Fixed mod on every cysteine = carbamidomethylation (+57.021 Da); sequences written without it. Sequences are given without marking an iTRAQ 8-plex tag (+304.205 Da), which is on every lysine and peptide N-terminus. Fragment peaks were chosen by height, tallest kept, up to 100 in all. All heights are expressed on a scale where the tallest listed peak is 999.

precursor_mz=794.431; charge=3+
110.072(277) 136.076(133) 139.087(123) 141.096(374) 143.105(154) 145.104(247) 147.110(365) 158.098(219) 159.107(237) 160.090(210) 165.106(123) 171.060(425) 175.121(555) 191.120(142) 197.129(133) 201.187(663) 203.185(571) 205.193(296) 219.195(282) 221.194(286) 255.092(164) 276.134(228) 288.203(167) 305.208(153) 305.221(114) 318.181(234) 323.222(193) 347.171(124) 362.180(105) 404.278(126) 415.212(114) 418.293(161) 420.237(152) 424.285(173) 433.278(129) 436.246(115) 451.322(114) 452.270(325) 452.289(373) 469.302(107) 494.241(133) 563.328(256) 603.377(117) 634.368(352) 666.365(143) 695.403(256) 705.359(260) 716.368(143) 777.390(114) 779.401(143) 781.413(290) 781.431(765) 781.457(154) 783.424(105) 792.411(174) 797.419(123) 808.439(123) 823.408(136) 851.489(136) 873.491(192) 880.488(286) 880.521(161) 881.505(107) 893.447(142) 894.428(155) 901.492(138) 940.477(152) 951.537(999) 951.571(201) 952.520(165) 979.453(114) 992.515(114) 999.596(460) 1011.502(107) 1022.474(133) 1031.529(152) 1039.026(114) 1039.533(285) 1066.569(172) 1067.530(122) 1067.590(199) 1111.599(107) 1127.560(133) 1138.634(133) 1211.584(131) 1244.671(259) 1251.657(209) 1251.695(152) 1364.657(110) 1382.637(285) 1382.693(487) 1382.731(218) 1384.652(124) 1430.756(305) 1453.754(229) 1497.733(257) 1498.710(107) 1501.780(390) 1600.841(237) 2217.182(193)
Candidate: FKDMNADAVFAFQLR
Estimated probability: 99%
Mods: only the fixed ones | Formula: C95[13C]14H169N27[15N]2O28S | Calculated monoisotopic mass: 2380.2823 Da | Matched intensity: 35% | Bonds covered: 13 of 14 | Protein's organism: Mus musculus
Assignments: 175.121 is y1, 288.203 is y2, 563.328 is y4, 634.368 is y5, 781.431 is y6, 880.488 is y7, 951.537 is y8, 1066.569 is y9, 1251.657 is y11, 1382.693 is y12, 1497.733 is y13, 452.289 is b1, 999.596 is b3, 1244.671 is b5, 1430.756 is b7, 1501.780 is b8, 1600.841 is b9, 1364.657 is y12-H2O, 792.411 is b9-NH3(2+), 901.492 is b11-NH3(2+), 1039.026 is b13-NH3(2+), 424.285 is a1, 318.181 is internal AVF, 347.171 is internal AFQ, 494.241 is internal FAFQ

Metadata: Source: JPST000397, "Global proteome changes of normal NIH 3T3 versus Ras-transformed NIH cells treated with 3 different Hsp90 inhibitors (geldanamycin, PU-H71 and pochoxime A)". The analysed material came from Mus musculus. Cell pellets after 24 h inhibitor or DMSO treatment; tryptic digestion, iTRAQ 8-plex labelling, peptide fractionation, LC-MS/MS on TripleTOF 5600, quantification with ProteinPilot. The sample: material: cultured fibroblast cells; time: 24 h treatment; medium: DMEM with 10% fetal bovine serum; mixed in run: normal NIH-3T3 and Ras-transformed NIH-3T3 cells treated with vehicle (DMSO), geldanamycin, PU-H71 or pochoxime A. Digestion: trypsin. The experiment used TripleTOF 5600 as its mass spectrometer.